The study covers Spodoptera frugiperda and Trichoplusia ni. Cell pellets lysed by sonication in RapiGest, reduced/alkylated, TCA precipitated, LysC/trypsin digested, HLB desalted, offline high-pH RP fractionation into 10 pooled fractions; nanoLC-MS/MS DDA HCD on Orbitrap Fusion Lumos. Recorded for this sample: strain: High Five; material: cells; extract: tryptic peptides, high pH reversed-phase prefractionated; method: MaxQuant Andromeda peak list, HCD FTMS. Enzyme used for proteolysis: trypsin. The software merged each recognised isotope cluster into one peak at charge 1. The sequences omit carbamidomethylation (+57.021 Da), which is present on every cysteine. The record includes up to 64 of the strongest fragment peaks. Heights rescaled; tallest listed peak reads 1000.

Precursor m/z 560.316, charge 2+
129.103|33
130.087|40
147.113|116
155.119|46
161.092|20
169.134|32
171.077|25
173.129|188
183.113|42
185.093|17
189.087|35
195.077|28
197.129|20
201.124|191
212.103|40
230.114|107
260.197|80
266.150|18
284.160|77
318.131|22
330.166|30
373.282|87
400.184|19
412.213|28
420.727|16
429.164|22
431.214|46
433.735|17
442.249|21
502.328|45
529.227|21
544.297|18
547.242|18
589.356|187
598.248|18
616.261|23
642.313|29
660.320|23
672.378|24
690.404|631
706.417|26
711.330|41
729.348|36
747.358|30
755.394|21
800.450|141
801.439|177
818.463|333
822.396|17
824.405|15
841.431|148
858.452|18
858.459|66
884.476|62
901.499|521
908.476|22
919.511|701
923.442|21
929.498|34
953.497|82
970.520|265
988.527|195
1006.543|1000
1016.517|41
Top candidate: ISTQTSELLK, 0.99
Theoretical neutral mass: 1118.6183 Da; Explained intensity: 79%; Bonds covered: 9 of 9; Precursor neutral mass: 1118.617 Da; Stretches of unproven order: none
What each peak is: y1 147.113 | y2 260.197 | y3 373.282 | y4 502.328 | y5 589.356 | y6 690.404 | y7 818.463 | y8 919.511 | y9 1006.543 | b2 201.124 | b7 747.358 | y1-H2O 129.103 | y1-NH3 130.087 | y7-H2O 800.450 | y7-NH3 801.439 | y8-H2O 901.499 | y9-H2O 988.527 | b2-H2O 183.113 | b3-H2O 284.160 | b7-H2O 729.348 | a2 173.129 | internal ST-CO 161.092 | internal ST-H2O 171.077 | internal ST 189.087 | internal TQ-H2O 212.103 | internal TQ 230.114 | internal TSE 318.131 | internal SEL 330.166 | internal TSEL 431.214